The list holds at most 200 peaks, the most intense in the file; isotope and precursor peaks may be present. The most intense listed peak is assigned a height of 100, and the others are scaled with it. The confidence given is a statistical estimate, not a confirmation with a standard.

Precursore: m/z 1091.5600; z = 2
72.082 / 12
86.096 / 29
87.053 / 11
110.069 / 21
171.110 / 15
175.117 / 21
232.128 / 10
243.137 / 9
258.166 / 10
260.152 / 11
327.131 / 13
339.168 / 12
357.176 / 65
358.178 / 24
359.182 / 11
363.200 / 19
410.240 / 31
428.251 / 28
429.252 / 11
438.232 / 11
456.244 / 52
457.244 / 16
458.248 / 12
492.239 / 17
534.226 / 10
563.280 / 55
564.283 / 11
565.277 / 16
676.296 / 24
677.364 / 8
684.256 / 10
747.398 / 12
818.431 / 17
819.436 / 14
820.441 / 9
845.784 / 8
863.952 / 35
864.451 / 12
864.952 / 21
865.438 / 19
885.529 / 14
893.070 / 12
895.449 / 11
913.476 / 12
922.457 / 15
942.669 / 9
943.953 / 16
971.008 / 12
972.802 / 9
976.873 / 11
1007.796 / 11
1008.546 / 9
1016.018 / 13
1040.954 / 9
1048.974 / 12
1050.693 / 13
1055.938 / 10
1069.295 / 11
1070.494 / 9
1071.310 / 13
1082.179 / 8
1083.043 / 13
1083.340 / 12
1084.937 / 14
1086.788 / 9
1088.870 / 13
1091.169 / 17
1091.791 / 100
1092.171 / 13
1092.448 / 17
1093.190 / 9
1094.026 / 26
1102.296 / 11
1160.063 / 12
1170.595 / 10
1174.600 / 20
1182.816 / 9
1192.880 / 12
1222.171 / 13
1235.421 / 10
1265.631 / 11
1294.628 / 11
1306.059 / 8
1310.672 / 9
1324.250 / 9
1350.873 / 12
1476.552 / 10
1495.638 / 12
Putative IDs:
  ELNVPDNLIEQVAAIAESTR 90%
Theoretical neutral mass: 2181.1277 Da; Precursor error: -10.2 ppm; Backbone bonds with an ion: 12 of 19; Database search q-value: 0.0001; Protein match: Group 1 truncated hemoglobin (MEALZ_1157, G4SUM0); Species: Methylotuvimicrobium alcaliphilum; Neutral mass: 2181.105 Da; Order not fixed by the main ion series: E1-L2, P5-L8, E10-Q11, A14-I15, S18-T19
Annotated peaks: 72.082 = imm. V; 86.096 = imm. L/I; 175.117 = y1; 243.137 = b2; 327.131 = internal PDN; 339.168 = b3-H2O; 357.176 = b3; 358.178 = b3 13C; 359.182 = b3 13C2; 363.200 = y3; 428.251 = a4; 429.252 = a4 13C; 438.232 = b4-H2O; 456.244 = b4; 457.244 = b4 13C; 492.239 = y4; 563.280 = y5; 564.283 = y5 13C; 747.398 = y7; 818.431 = y8; 819.436 = y8 13C; 820.441 = y8 13C2; 863.952 = y16^2; 864.451 = y16^2 13C; 864.952 = y16^2 13C2; 895.449 = b8; 913.476 = y17^2; 1008.546 = b9; 1083.043 = precursor-NH3^2; 1174.600 = y11; 1265.631 = b11

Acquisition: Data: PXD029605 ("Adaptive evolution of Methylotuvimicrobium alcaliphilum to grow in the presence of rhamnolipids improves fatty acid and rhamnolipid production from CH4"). Sample species: Methylotuvimicrobium alcaliphilum 20Z. The study asks how a Methylotuvimicrobium alcaliphilum strain adapted by laboratory evolution to tolerate rhamnolipids differs from its parent when grown on methane without rhamnolipids. The wild-type and adapted (DASS) strains were grown in triplicate in Pi medium under methane–air, and cells were harvested at 24 and 48 h for whole-proteome analysis. Proteomic results were combined with metabolite and fatty acid measurements. Protein digestion was performed with trypsin. MS instrument: 6550 iFunnel Q-TOF LC/MS.